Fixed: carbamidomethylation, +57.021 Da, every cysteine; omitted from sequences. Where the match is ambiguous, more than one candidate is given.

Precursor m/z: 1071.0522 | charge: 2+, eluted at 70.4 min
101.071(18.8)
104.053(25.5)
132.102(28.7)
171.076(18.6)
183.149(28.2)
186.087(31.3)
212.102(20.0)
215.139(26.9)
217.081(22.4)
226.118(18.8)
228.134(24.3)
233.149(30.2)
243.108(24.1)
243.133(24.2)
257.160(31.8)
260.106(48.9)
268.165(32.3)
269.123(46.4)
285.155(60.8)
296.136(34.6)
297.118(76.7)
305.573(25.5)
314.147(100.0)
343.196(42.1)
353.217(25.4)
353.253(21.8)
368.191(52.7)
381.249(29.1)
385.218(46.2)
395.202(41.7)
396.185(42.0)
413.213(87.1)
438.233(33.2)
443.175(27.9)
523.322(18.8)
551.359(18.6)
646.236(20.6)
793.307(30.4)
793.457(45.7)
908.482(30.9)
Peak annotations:
132.102 → y1 +I
233.149 → y2 +T
186.087 → b2 +QG
243.108 → b3 +G
314.147 → b4 +A
413.213 → b5 +V
793.457 → b9
215.139 → y2-H2O
343.196 → y3-H2O
296.136 → b4-H2O
297.118 → b4-NH3
395.202 → b5-H2O
396.185 → b5-NH3
101.071 → a1
385.218 → a5
217.081 → int(SE)
228.134 → int(GAV)
260.106 → int(MQ)
268.165 → int(AVP)
285.155 → int(IGN)
381.249 → int(AVPI)
104.053 → imm(M)
Top candidate: QGGAVPIGIGIGNADISEMQTI (prob. 0.90)
Mods: none
Elemental formula: C91H153N25O32S
Intensity explained: 65%
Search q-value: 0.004
Protein match: Collagen alpha-3(VI) chain (Col6a3, E9PWQ3)
Protein positions: 1154-1175
Protein's organism: Mus musculus
Neutral mass: 2140.090 Da
Peptide ends: one end was not made by the enzyme

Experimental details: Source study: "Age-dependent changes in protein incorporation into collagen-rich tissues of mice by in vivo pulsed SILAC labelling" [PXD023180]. The origin of the sample is Mus musculus. Recorded for this sample: treatment: pulsed SILAC heavy lysine diet. Enzyme used for proteolysis: trypsin. Fragmentation = HCD.